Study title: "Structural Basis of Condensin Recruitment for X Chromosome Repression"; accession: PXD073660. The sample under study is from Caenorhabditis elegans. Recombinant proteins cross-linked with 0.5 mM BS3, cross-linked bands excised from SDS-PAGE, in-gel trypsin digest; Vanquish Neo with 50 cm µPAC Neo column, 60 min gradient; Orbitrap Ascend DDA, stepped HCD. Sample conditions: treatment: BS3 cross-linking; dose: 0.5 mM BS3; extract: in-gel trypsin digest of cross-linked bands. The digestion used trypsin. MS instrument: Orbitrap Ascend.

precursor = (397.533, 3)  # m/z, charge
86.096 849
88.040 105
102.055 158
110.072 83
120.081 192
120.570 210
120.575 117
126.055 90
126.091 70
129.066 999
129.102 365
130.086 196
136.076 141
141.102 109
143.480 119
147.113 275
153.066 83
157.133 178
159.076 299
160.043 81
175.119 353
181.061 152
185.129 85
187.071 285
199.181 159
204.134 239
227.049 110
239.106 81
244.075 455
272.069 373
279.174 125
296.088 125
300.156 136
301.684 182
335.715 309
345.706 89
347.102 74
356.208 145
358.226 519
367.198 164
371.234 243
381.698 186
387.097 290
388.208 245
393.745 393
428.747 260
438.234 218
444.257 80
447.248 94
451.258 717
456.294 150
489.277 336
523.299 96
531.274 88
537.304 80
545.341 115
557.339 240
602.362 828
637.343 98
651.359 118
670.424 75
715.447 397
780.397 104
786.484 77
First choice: EC[Carbamidomethyl]DALIRE[Carbamidomethyl]K
Match confidence: 75%
Measured neutral mass: 1189.577 Da
Assigned peaks: 147.113 [y1], 489.277 [y3], 602.362 [y4], 301.684 [y4^2], 715.447 [y5], 358.226 [y5^2], 786.484 [y6], 393.745 [y6^2], 451.258 [y7^2], 531.274 [y8^2], 129.102 [y1-H2O], 130.086 [y1-NH3], 272.069 [b2-H2O], 387.097 [b3-H2O], 102.055 [a1], 300.156 [internal DAL], 347.102 [internal C[Carbamidomethyl]DA], 86.096 [immonium L/I], 88.040 [immonium D]